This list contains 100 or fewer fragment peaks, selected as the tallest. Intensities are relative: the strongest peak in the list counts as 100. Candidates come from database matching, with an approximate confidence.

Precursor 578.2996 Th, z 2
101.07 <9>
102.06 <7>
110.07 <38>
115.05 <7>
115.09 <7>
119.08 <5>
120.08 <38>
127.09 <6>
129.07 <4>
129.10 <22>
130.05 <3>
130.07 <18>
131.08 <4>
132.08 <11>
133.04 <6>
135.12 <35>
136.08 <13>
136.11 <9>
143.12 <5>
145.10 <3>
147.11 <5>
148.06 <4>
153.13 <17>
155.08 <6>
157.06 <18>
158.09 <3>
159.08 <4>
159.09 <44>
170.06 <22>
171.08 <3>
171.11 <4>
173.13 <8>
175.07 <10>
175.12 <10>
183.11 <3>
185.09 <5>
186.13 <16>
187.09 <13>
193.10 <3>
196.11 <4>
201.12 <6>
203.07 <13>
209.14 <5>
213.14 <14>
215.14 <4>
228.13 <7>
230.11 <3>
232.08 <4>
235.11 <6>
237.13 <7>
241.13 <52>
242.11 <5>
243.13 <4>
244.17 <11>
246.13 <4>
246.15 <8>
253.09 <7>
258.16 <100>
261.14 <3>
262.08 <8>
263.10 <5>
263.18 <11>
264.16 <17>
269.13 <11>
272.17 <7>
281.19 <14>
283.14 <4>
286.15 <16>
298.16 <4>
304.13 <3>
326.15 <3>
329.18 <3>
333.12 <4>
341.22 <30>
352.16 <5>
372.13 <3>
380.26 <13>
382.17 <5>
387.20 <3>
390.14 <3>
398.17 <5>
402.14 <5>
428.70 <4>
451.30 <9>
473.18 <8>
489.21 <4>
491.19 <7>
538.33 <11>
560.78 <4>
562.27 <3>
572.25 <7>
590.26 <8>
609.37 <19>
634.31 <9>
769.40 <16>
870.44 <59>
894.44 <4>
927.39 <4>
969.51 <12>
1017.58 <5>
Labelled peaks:
| m/z | ion |
|---|---|
| 153.13 | y1+ +K[Label:13C(6)] |
| 281.19 | y2+ +Q |
| 380.26 | y3+ +V |
| 451.30 | y4+ +A |
| 538.33 | y5+ +S |
| 609.37 | y6+ +A |
| 769.40 | y7+ +C[Carbamidomethyl] |
| 870.44 | y8+ +T |
| 969.51 | y9+ +V |
| 286.15 | b2+ +WV |
| 387.20 | b3+ +T |
| 135.12 | y1-H2O+ |
| 136.11 | y1-NH3+ |
| 263.18 | y2-H2O+ |
| 264.16 | y2-NH3+ |
| 258.16 | a2+ |
| 230.11 | int. ASA |
| 329.18 | int. ASAV |
| 333.12 | int. TC[Carbamidomethyl]A |
| 390.14 | int. C[Carbamidomethyl]ASA |
| 101.07 | Imm-Q |
| 133.04 | Imm-C(cam) |
| 159.09 | Imm-W |
Candidates:
1. WVTC[Carbamidomethyl]ASAVQK[Label:13C(6)]: 0.99
Mods: carbamidomethylation on C4 and a heavy SILAC label on K10; Precursor error: -0.3 ppm; Explained intensity: 40%; Cleavages seen: 9 of 9; Protein: Titin (Ttn, A2ASS6); Protein positions: 21912-21921; Organism: Mus musculus; Precursor neutral mass: 1154.585 Da

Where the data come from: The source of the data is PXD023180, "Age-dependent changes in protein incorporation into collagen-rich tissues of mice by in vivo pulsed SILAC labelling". Sampled organism(s): Mus musculus. Recorded for this sample: treatment: pulsed SILAC heavy lysine diet. Proteins were digested with trypsin. For these spectra the fragmentation method was HCD.